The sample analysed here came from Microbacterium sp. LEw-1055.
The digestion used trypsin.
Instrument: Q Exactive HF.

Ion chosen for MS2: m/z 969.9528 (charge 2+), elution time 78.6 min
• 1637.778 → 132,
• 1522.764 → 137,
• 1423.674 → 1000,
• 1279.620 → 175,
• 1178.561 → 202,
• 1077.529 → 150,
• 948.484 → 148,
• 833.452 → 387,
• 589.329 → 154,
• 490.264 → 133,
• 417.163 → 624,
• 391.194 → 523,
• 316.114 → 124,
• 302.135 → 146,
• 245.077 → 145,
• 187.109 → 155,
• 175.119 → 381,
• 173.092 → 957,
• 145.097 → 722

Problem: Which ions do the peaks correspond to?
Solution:
145.097	a_2
173.092	b_2
175.119	y_1
187.109	int VS
245.077	int ED
302.135	b_3
316.114	int AED
391.194	y_3
417.163	b_4
490.264	y_4
589.329	y_5
833.452	y_7
948.484	y_8
1077.529	y_9
1178.561	y_10
1279.620	y_11
1423.674	y_13
1522.764	y_14
1637.778	y_15

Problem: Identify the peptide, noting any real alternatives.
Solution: TAEDVGSTTEDMLVVSER
Certainty: very high, 99%

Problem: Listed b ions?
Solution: b2, b3 and b4.

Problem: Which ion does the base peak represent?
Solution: What appears at m/z 1423.674 is y_13, namely the last 13 residues (GSTTEDMLVVSER), charge 1+.

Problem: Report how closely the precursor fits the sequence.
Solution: By calculation the m/z is 969.9517, which means an error of +1.2 ppm.

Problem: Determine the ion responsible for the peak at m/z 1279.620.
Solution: The m/z 1279.620 peak is y_11, meaning the last 11 residues (TTEDMLVVSER), charge 1+.